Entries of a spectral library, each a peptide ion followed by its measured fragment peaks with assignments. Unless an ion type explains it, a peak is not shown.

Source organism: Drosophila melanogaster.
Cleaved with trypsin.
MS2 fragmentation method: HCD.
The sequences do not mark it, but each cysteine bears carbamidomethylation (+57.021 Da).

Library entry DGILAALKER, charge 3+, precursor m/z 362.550
145.061:2558 a2
155.046:1623 b2-H2O
173.056:1959 b2
175.120:3550 y1
256.166:1791 internal-LAA
304.163:2415 y2
308.694:2378 y5 2+
344.211:2832 y6 2+
400.754:3545 y7 2+
432.259:6126 y3
545.341:6317 y4
616.380:10000 y5
687.416:8291 y6
800.500:2157 y7
Confidence in the match: 99%

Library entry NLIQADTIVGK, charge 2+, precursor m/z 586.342
101.072:725 imm Q
129.103:3015 y1-H2O
130.087:1586 y1-NH3
147.114:2170 y1
200.140:10000 a2
204.135:2147 y2
228.135:4385 b2
303.204:1378 y3
341.219:2014 b3
517.338:868 y5
632.364:850 y6
703.401:2400 y7
813.454:751 y8-H2O
831.463:3247 y8
944.548:3599 y9
Confidence in the match: 99%

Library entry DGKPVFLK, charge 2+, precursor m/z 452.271
120.082:796 imm F
129.103:10000 y1-H2O
130.087:1564 y1-NH3
147.113:2642 y1
242.187:233 y2-H2O
260.198:993 y2
283.141:1211 b3-H2O
301.152:259 b3
344.198:2384 internal-PVF
366.245:240 y6 2+
394.757:261 y7 2+
407.267:1666 y3
457.282:1019 internal-PVFL
497.274:488 b5
506.335:245 y4
603.390:6445 y5
757.425:340 b7
Confidence in the match: 99%

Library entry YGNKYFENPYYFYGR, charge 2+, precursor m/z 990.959
136.076:4457 imm Y
175.120:2739 y1
221.094:1262 b2
243.147:2464 internal-NK
335.137:2516 b3
395.205:2083 y3
446.206:2166 b4-NH3
463.231:3030 b4
542.274:1667 y4
608.282:2128 b5-H2O
609.271:1239 b5-NH3
626.297:4466 b5
705.340:1976 y5
948.422:1267 y7-NH3
965.457:9704 y7
1079.500:4783 y8
1208.541:4265 y9
1355.613:10000 y10
1518.672:6528 y11
Confidence in the match: 99%